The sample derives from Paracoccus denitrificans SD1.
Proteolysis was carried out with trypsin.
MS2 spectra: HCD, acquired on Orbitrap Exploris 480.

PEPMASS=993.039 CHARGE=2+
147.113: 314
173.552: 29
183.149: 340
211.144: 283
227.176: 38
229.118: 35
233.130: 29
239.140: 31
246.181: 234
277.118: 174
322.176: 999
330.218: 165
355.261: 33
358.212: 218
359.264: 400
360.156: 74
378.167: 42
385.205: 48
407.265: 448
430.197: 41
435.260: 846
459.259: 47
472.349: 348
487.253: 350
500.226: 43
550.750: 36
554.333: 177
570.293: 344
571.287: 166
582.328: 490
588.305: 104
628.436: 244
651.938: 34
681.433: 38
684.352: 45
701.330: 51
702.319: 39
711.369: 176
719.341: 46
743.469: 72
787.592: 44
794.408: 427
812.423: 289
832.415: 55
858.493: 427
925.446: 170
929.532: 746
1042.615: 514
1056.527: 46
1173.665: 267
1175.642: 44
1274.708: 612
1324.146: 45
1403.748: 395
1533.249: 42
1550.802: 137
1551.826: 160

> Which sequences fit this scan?
[-17.0265]-QLPLFETMLADDGVILVK [99%]

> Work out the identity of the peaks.
y1 at 147.113, y2 at 246.181, y3 at 359.264, y4 at 472.349, y6 at 628.436, y7 at 743.469, y8 at 858.493, y9 at 929.532, y10 at 1042.615, y11 at 1173.665, y12 at 1274.708, y13 at 1403.748, y14 at 1550.802, b3 at 322.176, b4 at 435.260, b5 at 582.328, b6 at 711.369, b7 at 812.423, b7-H2O at 794.408, b8-H2O at 925.446, a4 at 407.265, a5 at 554.333, internal LP-CO at 183.149, internal LP at 211.144, internal IL at 227.176, internal FE at 277.118, internal PLF at 358.212, internal FET-H2O at 360.156, internal FET at 378.167, internal DGVI at 385.205, internal PLFE at 487.253, internal PLFET at 588.305, internal PLFETM at 719.341

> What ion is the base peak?
The signal at m/z 322.176 corresponds to b3, namely the first 3 residues (QLP), charge 1+.

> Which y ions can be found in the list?
y1, y2, y3, y4, y6, y7, y8, y9, y10, y11, y12, y13 and y14.